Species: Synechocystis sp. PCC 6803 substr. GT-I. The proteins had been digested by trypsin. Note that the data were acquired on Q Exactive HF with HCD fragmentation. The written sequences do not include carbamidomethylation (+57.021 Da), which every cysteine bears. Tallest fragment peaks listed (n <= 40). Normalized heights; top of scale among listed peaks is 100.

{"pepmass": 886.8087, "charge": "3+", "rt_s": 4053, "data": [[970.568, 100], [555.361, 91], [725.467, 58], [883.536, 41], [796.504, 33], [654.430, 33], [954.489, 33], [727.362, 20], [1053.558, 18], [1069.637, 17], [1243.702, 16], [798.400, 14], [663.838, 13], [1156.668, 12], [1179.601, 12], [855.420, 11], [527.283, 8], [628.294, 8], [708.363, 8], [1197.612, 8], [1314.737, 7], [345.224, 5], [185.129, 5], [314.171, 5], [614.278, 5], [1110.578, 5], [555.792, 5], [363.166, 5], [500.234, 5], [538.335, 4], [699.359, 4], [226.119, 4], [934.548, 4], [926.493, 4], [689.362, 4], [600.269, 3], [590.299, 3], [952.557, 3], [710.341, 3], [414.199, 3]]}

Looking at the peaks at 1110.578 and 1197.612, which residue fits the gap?
The peaks are 87.034 apart, matching serine (S) with residue mass 87.032.

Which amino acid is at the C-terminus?
That is arginine (R).

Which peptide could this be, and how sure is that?
LAEADQVAGVVGSFASSVSSAAVPIAVR, probability 99%

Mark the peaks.
970.57,y10
555.36,y5
725.47,y7
883.54,y9
796.50,y8
654.43,y6
954.49,b10
727.36,b7
1053.56,b11
1069.64,y11
1243.70,y13
798.40,b8
1156.67,y12
1179.60,b13-H2O
855.42,b9
628.29,b6
1197.61,b13
1314.74,y14
345.22,y3
185.13,b2
314.17,b3
1110.58,b12
363.17,internal GSFA
500.23,b5
538.34,y5-NH3
926.49,a10
952.56,y10-H2O
710.34,b7-NH3
414.20,internal ADQV

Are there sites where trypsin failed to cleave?
Count: 0.